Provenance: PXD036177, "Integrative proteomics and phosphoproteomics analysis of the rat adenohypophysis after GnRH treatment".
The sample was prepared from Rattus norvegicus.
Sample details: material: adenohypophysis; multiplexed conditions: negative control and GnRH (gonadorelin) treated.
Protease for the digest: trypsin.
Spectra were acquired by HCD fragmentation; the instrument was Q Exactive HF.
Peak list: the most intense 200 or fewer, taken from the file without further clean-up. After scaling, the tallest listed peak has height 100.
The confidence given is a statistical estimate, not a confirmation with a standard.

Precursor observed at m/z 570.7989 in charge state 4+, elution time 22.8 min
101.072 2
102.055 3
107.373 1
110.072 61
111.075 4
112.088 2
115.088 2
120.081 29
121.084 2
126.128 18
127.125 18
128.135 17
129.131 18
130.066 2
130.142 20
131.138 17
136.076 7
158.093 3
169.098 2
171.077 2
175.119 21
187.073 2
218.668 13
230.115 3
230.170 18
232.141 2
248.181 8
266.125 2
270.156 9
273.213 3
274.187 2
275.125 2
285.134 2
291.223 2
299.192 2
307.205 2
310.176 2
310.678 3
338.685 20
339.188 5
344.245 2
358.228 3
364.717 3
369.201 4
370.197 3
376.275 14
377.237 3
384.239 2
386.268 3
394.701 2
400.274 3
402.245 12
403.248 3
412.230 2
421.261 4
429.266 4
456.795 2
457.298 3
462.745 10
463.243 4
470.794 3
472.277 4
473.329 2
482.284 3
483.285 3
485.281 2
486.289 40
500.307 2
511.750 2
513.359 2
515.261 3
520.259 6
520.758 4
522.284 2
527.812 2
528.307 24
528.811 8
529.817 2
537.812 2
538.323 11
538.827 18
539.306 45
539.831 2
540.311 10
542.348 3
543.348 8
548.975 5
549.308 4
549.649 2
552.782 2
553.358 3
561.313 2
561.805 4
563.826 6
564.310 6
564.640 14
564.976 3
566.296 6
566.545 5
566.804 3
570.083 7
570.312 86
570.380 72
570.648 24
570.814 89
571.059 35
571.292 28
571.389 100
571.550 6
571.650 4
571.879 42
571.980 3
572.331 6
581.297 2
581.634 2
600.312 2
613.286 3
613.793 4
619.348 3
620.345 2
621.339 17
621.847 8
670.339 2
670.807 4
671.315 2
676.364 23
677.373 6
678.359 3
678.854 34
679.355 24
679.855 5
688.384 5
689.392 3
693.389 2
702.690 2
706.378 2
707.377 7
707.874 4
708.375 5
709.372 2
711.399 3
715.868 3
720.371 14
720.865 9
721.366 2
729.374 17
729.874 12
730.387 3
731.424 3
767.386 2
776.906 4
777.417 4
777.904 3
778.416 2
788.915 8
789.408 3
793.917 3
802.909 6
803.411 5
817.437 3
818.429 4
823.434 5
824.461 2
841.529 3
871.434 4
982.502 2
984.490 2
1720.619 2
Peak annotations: 175.119: y1 +R | 274.187: y2 +V | 402.245: y3 +Q | 539.306: y4 +H | 270.156: y4 2+ | 676.364: y5 +H | 338.685: y5 2+ | 823.434: y6 +F | 462.745: y7 2+ +T | 520.259: y8 2+ +D | 613.286: y10 2+ +AD | 670.807: y11 2+ +D | 386.268: b1 +[TMT6plex]-R | 364.717: b5 2+ | 421.261: b6 2+ +L | 470.794: b7 2+ +V | 528.307: b8 2+ +D | 563.826: b9 2+ +A | 621.339: b10 2+ +D | 678.854: b11 2+ +D | 729.374: b12 2+ +T | 802.909: b13 2+ +F | 871.434: b14 2+ +H | 581.297: b14 3+ | 702.690: b17 3+ +HQV | 158.093: y1-NH3 | 384.239: y3-H2O | 522.284: y4-NH3 | 511.750: y8-NH3 2+ | 711.399: b5-NH3 | 670.339: b11-NH3 2+ | 720.371: b12-H2O 2+ | 566.296: precursor-H2O 4+ | 566.545: precursor-NH3 4+ | 187.073: int(DA) | 266.125: int(HQ) | 275.125: int(HH) | 285.134: int(FH) | 101.072: immonium Q | 110.072: immonium H | 112.088: immonium R-NH3 | 120.081: immonium F | 230.170: whole tag | 126.128: tag reporter | 127.125: tag reporter | 128.135: tag reporter | 129.131: tag reporter | 130.142: tag reporter | 131.138: tag reporter | 111.075: immonium H isotope | 121.084: immonium F isotope | 339.188: y5 2+ isotope | 403.248: y3 isotope | 463.243: y7 2+ isotope | 520.758: y8 2+ isotope | 528.811: b8 2+ isotope | 540.311: y4 isotope | 581.634: b14 3+ isotope | 613.793: y10 2+ isotope | 671.315: y11 2+ isotope | 677.373: y5 isotope | 679.355: b11 2+ isotope | 679.855: b11 2+ 2nd isotope | 729.874: b12 2+ isotope | 803.411: b13 2+ isotope
Potential peptides:
- [TMT6plex]-RPGTSLVDADDTFHHQVR (confidence 99%)
PTMs: a TMT 6/10/11-plex tag on the N-terminus; Precursor error: +2.4 ppm; Explained intensity: 43%; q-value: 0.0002; From protein: Emerin (Emd, Q63190); Location: 120-137; Taxon: Rattus norvegicus
Probable co-eluting peptide: [TMT6plex]-FPVDENASHLHGR (3+), giving 232.141: y2 | 369.201: y3 | 482.284: y4 | 619.348: y5 | 688.384: b4 | 706.378: y6 | 777.417: y7